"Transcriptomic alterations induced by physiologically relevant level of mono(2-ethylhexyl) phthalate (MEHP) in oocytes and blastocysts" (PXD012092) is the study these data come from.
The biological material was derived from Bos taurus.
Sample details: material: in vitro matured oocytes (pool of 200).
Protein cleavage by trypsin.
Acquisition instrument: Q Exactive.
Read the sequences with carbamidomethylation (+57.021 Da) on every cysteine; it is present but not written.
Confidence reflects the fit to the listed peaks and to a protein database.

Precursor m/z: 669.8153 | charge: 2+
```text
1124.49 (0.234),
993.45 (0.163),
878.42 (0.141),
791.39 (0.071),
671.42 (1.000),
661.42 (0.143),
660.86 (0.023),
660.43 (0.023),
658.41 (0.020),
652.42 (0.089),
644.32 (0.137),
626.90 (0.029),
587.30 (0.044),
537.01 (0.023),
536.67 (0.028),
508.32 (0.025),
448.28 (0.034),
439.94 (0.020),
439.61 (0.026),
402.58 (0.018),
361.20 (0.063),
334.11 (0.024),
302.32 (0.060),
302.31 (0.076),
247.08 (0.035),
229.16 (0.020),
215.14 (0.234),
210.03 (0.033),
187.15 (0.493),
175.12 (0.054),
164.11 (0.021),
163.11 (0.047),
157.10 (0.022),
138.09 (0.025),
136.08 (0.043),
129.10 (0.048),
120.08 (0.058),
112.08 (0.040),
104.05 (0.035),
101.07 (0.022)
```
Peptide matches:
1) TLMDSFGPEWR (confidence 99%)
Modifications: none; Molecular formula: C60H87N15O18S; Theoretical neutral mass: 1337.6074 Da; Error: +6.4 ppm; Matched intensity: 48%; Backbone bonds with an ion: 8 of 10; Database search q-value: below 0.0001; Source protein: Translocase of outer mitochondrial membrane 34 (TOMM34, A0ABI0NLH2); Protein positions: 131-141; Organism: Bos taurus; Precursor neutral mass: 1337.616 Da; Residues whose order the peaks leave open: T1-L2, P8-E9
Peak assignments: [(104.05, "M immonium"), (120.08, "F immonium"), (175.12, "y1+"), (187.15, "a2+"), (215.14, "b2+"), (247.08, "internal MD"), (334.11, "internal MDS"), (361.20, "y2+"), (587.30, "y4+"), (644.32, "y5+"), (791.39, "y6+"), (878.42, "y7+"), (993.45, "y8+"), (1124.49, "y9+")]